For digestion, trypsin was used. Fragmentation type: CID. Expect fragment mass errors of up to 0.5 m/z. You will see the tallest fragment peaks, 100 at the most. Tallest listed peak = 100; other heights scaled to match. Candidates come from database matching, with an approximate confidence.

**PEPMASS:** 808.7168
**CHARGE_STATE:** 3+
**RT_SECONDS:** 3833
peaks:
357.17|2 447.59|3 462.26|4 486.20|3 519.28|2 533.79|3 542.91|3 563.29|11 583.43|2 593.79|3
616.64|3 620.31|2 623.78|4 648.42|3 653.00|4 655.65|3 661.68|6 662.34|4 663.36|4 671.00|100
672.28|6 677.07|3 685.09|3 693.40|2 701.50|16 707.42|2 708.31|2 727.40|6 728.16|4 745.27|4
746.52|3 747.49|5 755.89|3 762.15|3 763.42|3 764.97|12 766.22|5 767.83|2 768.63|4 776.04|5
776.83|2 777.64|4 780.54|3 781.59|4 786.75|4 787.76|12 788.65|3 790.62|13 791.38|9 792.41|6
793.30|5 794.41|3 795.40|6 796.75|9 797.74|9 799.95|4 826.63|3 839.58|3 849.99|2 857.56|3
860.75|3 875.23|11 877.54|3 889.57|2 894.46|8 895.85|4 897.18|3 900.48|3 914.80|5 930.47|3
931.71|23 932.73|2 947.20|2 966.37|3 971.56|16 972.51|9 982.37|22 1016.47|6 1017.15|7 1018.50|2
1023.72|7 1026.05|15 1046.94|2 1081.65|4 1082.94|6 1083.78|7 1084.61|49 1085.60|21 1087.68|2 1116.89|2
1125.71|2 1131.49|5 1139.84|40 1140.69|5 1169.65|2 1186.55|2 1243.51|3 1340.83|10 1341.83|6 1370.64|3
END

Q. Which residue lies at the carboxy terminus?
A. Residue: lysine (K).

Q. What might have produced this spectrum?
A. {"DGQYHVEAALPGYEM(ox)ALTSDIK": "99%"}

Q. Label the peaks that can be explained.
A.
| m/z | ion |
|---|---|
| 462.26 | y4 |
| 563.29 | y5 |
| 747.49 | y7 |
| 894.46 | y8 |
| 1023.72 | y9 |
| 1340.83 | y12 |
| 671.00 | y12++ |
| 900.48 | b8 |
| 971.56 | b9 |
| 1084.61 | b10 |
| 701.50 | b13++ |
| 875.23 | b16++ |
| 931.71 | b17++ |
| 982.37 | b18++ |
| 1139.84 | b21++ |
| 972.51 | b9 M+1 |
| 1085.60 | b10 M+1 |
| 1341.83 | y12 M+1 |